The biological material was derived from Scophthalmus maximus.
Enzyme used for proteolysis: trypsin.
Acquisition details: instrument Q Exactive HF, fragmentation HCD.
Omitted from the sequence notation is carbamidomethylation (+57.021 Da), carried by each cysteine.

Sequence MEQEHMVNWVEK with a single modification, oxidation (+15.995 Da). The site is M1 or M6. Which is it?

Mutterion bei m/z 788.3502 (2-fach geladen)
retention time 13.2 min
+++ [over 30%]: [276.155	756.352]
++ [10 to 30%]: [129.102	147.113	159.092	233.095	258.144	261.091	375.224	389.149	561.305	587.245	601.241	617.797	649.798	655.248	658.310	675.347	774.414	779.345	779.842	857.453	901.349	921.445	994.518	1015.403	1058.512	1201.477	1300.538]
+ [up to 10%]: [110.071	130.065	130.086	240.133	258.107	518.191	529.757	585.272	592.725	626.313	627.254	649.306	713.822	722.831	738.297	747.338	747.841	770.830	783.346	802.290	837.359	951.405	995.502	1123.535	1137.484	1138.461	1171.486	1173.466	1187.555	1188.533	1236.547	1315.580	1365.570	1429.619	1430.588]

Answer: M6 (MEQEHM[Oxidation]VNWVEK). b5 at 655.248, y7 at 921.445 and y8 at 1058.512: consistent with M6, not with M1.

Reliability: near certain
Annotation:
m/z 147.113: y1
m/z 276.155: y2
m/z 375.224: y3
m/z 561.305: y4
m/z 675.347: y5
m/z 774.414: y6
m/z 921.445: y7
m/z 1058.512: y8
m/z 529.757: y8(2+)
m/z 1187.555: y9
m/z 658.310: y10(2+)
m/z 722.831: y11(2+)
m/z 261.091: b2
m/z 389.149: b3
m/z 518.191: b4
m/z 655.248: b5
m/z 802.290: b6
m/z 901.349: b7
m/z 1015.403: b8
m/z 1201.477: b9
m/z 601.241: b9(2+)
m/z 1300.538: b10
m/z 129.102: y1-H2O
m/z 130.086: y1-NH3
m/z 258.144: y2-H2O
m/z 857.453: y7-CH4SO
m/z 585.272: y9-H2O(2+)
m/z 626.313: y10-CH4SO(2+)
m/z 649.306: y10-H2O(2+)
m/z 649.798: y10-NH3(2+)
m/z 713.822: y11-H2O(2+)
m/z 837.359: b7-CH4SO
m/z 951.405: b8-CH4SO
m/z 1137.484: b9-CH4SO
m/z 592.725: b9-NH3(2+)
m/z 1236.547: b10-CH4SO
m/z 233.095: a2
m/z 627.254: a5
m/z 756.352: precursor-CH4SO(2+)
m/z 779.345: precursor-H2O(2+)
m/z 779.842: precursor-NH3(2+)
m/z 258.107: int EQ
m/z 110.071: imm H
m/z 159.092: imm W